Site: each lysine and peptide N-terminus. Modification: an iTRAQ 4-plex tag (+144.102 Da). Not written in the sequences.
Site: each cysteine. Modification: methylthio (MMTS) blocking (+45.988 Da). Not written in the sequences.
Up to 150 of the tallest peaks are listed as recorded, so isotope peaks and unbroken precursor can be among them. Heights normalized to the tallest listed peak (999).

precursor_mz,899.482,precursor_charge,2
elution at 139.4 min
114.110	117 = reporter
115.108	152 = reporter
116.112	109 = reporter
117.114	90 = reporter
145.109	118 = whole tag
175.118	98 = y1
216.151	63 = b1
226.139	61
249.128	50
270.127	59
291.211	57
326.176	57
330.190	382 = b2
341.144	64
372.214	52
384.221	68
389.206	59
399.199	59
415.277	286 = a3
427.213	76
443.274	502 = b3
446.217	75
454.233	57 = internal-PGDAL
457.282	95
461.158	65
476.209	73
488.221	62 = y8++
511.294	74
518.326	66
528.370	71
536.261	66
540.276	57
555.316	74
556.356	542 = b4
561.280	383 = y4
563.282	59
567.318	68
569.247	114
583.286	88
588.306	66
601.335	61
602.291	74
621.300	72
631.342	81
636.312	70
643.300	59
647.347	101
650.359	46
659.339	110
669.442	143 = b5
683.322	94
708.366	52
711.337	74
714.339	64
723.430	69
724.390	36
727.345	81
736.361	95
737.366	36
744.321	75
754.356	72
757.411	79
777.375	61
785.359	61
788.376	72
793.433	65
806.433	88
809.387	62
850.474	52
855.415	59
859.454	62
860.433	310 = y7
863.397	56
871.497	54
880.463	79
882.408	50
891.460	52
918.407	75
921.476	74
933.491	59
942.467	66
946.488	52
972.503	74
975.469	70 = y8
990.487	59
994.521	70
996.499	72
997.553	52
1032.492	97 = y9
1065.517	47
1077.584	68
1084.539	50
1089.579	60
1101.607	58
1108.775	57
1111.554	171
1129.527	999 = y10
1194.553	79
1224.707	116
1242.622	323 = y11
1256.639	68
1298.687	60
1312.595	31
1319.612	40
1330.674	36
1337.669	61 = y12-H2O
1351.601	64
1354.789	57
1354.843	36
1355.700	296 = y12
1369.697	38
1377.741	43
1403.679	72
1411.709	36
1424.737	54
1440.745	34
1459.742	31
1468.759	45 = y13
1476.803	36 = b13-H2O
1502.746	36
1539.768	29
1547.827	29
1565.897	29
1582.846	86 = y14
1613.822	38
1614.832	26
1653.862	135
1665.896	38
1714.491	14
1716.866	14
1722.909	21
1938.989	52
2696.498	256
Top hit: ANILLPGDALDWAER, probability 99%
Calculated mass: 1796.9543 Da
Cleavages seen: 10 of 14
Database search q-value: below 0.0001
Organism: Acidithiobacillus ferrooxidans
Neutral mass: 1796.949 Da
Order taken from the database: A9-D11, W12-E14

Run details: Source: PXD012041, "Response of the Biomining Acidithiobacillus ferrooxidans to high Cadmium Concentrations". Sample from Acidithiobacillus ferrooxidans ATCC 53993. Conditions of this sample: strain: ATCC 53993; material: cells; itraq mix: control (114), adapted to 100 mM CdSO4 (115), 60 min shock in 75 mM CdSO4 (116). Cleavage enzyme: trypsin. Measured on TripleTOF 5600.